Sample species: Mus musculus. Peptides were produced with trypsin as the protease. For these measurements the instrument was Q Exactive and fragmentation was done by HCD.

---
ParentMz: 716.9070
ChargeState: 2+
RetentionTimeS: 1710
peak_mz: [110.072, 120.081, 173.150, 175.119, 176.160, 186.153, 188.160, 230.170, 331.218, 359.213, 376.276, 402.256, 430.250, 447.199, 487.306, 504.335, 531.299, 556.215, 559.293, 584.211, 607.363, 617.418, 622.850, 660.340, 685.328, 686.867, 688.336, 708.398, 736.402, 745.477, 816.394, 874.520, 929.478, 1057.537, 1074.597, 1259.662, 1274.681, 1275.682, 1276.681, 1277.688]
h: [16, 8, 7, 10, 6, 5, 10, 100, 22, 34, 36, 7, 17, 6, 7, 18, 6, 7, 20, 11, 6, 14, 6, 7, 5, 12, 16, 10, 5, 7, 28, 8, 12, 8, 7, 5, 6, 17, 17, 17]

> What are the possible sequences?
  [+229.1629]-EAEEQLQK[+229.1629] 99%

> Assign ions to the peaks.
y_1 at 376.276 | y_2 at 504.335 | y_3 at 617.418 | y_4 at 745.477 | y_5 at 874.520 | y_7 at 1074.597 | b_1 at 359.213 | b_2 at 430.250 | b_3 at 559.293 | b_4 at 688.336 | b_5 at 816.394 | b_6 at 929.478 | b_7 at 1057.537 | y_2-NH3 at 487.306 | a_1 at 331.218 | a_2 at 402.256 | a_3 at 531.299 | a_4 at 660.340 | prec-NH3(2+) at 708.398 | whole tag at 230.170

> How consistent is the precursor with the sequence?
A theoretical m/z of 716.9060 puts the error at +1.4 ppm.

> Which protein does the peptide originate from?
Plectin (Plec, Q9QXS1), residues 878 to 885.